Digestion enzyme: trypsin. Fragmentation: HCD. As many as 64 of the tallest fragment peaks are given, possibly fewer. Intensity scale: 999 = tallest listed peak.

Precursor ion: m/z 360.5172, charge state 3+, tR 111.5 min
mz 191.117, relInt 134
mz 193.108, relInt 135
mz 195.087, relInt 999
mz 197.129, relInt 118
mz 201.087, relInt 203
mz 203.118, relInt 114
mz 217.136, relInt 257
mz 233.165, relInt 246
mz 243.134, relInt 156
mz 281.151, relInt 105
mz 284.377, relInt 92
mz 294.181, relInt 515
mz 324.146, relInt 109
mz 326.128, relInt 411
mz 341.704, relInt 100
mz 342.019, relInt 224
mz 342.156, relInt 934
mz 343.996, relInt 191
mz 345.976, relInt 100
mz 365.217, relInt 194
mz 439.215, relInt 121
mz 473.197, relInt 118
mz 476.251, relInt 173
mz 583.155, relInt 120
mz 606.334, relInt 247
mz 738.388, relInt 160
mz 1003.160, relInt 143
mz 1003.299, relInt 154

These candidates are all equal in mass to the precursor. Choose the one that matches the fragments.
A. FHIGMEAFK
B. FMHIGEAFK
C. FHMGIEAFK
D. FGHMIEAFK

D = FGHMIEAFK.

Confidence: 98%
Peak annotations: 342.156 [b3]; 294.181 [y2]; 326.128 [internal GHM]; 365.217 [y3]; 476.251 [y4-H2O]; 738.388 [y6]; 439.215 [internal GHMI]; 473.197 [b4]; 324.146 [b3-H2O]